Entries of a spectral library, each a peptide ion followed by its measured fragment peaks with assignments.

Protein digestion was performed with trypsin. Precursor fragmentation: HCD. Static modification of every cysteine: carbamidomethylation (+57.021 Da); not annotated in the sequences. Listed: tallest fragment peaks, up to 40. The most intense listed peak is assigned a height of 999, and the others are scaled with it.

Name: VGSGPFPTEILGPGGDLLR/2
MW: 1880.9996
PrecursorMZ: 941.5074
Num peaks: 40
136.076 180
155.081 206 internal-GP
157.097 110 b_2
169.134 278
171.113 117 internal-LG
175.119 618 y_1
181.097 119 internal-PT-H2O
197.129 264
199.108 152 internal-PT
201.124 107 internal-DL-CO
215.139 145 internal-EI-CO
217.134 459 internal-PF-CO
224.102 111
226.120 107 b_3-H2O
229.118 137 internal-DL
243.133 117 internal-EI
244.093 107
245.129 227 internal-PF
288.203 159 y_2
302.148 117 internal-GPF
310.140 110 internal-PTE-H2O
311.172 105
328.150 237 internal-PTE
401.287 455 y_3
428.193 118
441.234 140 internal-PTEI
472.257 135
499.267 118
727.411 283 y_7
769.358 107
784.431 614 y_8
882.450 103
897.517 367 y_9
910.441 234
1010.604 201 y_10
1039.036 116
1139.650 142 y_11
1240.687 172 y_12
1337.744 999 y_13
1484.803 99 y_14
Conf.: confident, 99%